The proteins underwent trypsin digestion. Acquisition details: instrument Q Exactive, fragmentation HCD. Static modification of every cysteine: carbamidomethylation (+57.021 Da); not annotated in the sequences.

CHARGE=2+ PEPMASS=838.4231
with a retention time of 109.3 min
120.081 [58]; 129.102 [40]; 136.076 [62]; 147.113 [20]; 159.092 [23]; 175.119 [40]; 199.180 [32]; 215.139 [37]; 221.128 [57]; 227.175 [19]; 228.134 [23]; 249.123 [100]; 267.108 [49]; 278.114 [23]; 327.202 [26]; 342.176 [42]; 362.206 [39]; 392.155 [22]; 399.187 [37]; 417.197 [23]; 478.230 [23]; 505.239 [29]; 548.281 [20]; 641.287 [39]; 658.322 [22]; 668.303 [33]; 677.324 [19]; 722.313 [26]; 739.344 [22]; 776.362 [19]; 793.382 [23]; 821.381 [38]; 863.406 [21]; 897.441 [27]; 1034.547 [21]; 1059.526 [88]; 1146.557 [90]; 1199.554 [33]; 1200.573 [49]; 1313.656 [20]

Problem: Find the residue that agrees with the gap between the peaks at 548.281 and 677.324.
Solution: The spacing of 129.043 matches glutamate (E), whose residue mass is 129.043.

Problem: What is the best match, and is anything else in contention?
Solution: ITDSISPVWEEPFR
Confidence: 0.99

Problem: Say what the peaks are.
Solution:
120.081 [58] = Imm-F; 129.102 [40] = ?; 136.076 [62] = ?; 147.113 [20] = ?; 159.092 [23] = Imm-W; 175.119 [40] = y(1); 199.180 [32] = ?; 215.139 [37] = b(2); 221.128 [57] = ?; 227.175 [19] = ?; 228.134 [23] = ?; 249.123 [100] = ?; 267.108 [49] = ?; 278.114 [23] = ?; 327.202 [26] = ?; 342.176 [42] = ?; 362.206 [39] = ?; 392.155 [22] = ?; 399.187 [37] = b(4)-18; 417.197 [23] = b(4); 478.230 [23] = ?; 505.239 [29] = ?; 548.281 [20] = y(4); 641.287 [39] = ?; 658.322 [22] = ?; 668.303 [33] = ?; 677.324 [19] = y(5); 722.313 [26] = ?; 739.344 [22] = ?; 776.362 [19] = ?; 793.382 [23] = ?; 821.381 [38] = ?; 863.406 [21] = y(6); 897.441 [27] = ?; 1034.547 [21] = ?; 1059.526 [88] = y(8); 1146.557 [90] = y(9); 1199.554 [33] = ?; 1200.573 [49] = ?; 1313.656 [20] = ?

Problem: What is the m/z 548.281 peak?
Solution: You are looking at y(4) at m/z 548.281, which corresponds to the last 4 residues (EPFR), charge 1+.

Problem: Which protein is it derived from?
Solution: Uncharacterized protein (NEMVEDRAFT_v1g247335, A7STM9), residues 501 to 514.

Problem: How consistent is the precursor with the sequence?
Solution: Using the theoretical m/z of 838.4199, one obtains an error of +3.8 ppm.

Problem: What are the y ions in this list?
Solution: y1, y4, y5, y6, y8 and y9.